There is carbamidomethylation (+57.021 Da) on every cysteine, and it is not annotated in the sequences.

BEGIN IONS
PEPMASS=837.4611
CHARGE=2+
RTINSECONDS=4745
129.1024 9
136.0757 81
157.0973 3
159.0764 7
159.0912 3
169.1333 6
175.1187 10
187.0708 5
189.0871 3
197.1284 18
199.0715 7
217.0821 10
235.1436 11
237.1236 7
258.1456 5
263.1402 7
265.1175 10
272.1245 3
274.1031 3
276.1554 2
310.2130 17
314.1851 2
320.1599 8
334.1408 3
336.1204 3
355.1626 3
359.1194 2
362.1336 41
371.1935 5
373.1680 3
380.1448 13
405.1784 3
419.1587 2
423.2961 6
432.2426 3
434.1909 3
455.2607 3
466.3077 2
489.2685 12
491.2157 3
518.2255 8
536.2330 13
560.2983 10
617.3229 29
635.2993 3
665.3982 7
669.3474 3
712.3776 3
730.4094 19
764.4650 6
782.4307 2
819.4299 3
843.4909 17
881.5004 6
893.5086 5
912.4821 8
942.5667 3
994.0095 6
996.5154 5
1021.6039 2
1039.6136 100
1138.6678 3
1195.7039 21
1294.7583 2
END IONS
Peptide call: no peptide assigned

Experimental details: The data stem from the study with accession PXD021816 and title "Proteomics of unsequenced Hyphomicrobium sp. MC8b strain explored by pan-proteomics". Sample from Hyphomicrobium sp. MC8b. The sample: strain: MC8b; material: cells; medium: mineral minimal medium; time: exponential phase; genome: PRJEB40967. Peptides were produced with trypsin as the protease. Instrument of acquisition: Q Exactive HF.